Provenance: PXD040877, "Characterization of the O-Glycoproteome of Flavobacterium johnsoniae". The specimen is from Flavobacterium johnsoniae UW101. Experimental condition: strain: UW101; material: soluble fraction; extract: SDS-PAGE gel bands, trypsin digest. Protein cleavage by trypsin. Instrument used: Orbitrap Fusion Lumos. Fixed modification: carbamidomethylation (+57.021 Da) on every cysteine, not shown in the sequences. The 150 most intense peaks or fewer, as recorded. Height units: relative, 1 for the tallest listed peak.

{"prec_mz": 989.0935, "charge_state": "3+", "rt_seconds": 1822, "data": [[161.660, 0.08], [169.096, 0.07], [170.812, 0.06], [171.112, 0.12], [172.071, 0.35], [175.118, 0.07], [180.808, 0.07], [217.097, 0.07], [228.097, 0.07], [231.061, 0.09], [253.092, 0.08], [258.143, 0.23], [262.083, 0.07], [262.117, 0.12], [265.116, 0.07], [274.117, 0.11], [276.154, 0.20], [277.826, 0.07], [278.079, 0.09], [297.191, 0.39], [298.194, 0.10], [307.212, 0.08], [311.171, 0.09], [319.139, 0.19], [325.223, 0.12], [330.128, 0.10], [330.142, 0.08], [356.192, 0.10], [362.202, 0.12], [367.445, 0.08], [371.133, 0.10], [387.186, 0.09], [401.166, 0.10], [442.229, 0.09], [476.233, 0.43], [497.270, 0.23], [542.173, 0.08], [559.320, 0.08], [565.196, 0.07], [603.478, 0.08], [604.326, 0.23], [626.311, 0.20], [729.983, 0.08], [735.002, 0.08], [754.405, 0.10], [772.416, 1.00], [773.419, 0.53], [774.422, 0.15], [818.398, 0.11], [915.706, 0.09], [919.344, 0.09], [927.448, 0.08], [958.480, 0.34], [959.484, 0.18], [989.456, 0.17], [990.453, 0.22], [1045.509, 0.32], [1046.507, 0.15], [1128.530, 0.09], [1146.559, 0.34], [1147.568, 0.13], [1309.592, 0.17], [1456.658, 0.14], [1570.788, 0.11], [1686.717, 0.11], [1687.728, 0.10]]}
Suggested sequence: GNFNM(ox)SSNQLAVDDFM(diox)TSGEPAKAEEK
ID confidence: 40%
Precursor neutral mass: 2964.259 Da
Ions assigned:
m/z 169.096: int(PA)
m/z 171.112: int(AV)
m/z 172.071: b2
m/z 231.061: int(DD)
m/z 258.143: y2-H2O
m/z 262.083: int(NM(ox))
m/z 262.117: int(NF)
m/z 276.154: y2
m/z 297.191: int(PAK)
m/z 298.194: int(PAK) iso1
m/z 319.139: b3
m/z 330.128: int(VDD)
m/z 330.142: int(SNQ)
m/z 356.192: int(NQL)
m/z 387.186: y3-H2O
m/z 401.166: int(AVDD)
m/z 442.229: y8-H2O++
m/z 476.233: y4
m/z 497.270: int(PAKAE)
m/z 604.326: y5
m/z 626.311: int(PAKAEE)
m/z 754.405: y7-H2O
m/z 772.416: y7
m/z 773.419: y7 iso1
m/z 774.422: y7 iso2
m/z 958.480: y9
m/z 959.484: y9 iso1
m/z 1045.509: y10
m/z 1046.507: y10 iso1
m/z 1146.559: y11
m/z 1147.568: y11 iso1
m/z 1309.592: y12
m/z 1456.658: y13
m/z 1686.717: y15
m/z 1687.728: y15 iso1